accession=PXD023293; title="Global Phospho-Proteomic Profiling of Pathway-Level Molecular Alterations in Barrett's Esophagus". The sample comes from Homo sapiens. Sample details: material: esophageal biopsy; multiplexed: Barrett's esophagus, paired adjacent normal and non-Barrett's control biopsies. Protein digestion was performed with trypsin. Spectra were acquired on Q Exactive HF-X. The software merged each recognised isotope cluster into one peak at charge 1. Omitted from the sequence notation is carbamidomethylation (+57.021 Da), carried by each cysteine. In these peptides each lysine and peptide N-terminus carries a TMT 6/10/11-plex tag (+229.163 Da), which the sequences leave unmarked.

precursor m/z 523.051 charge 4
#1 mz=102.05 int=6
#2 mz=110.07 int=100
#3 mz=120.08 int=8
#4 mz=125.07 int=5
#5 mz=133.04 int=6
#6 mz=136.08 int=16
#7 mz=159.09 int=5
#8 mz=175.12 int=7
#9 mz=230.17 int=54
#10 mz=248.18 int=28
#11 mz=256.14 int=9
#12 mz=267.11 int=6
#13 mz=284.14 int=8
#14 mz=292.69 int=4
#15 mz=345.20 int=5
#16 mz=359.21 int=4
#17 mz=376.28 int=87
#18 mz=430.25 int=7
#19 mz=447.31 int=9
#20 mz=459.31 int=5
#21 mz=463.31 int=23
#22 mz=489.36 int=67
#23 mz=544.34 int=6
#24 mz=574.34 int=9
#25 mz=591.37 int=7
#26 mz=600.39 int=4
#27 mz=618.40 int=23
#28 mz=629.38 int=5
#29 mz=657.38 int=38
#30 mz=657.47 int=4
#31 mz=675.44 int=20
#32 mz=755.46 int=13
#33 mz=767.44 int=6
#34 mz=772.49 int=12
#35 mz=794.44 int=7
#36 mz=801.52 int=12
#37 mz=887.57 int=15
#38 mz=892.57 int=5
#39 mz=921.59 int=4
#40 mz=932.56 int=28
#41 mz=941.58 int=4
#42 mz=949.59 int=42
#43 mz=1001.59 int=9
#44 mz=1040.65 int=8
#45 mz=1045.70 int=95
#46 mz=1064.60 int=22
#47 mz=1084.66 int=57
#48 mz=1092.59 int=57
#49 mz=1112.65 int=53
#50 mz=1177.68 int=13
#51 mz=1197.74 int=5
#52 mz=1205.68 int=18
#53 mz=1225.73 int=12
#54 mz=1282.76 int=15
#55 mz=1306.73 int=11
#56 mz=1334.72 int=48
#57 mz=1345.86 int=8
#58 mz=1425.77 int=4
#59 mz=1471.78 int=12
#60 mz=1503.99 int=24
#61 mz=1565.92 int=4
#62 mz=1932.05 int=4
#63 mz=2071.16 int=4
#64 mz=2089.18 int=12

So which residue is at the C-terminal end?
Lysine [K].

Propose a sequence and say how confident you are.
  DKVMCIEHEIK (prob. 99%)

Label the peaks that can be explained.
* 376.28 = y1
* 489.36 = y2
* 618.40 = y3
* 755.46 = y4
* 345.20 = b1
* 801.52 = b3
* 932.56 = b4
* 1092.59 = b5
* 1205.68 = b6
* 1334.72 = b7
* 1471.78 = b8
* 600.39 = y3-H2O
* 1064.60 = a5
* 1177.68 = a6
* 1306.73 = a7
* 2089.18 = p
* 102.05 = Imm-E
* 110.07 = Imm-H
* 133.04 = Imm-C(cam)
* 230.17 = cleaved tag

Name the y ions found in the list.
y1, y2, y3 and y4.

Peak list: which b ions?
b1, b3, b4, b5, b6, b7 and b8.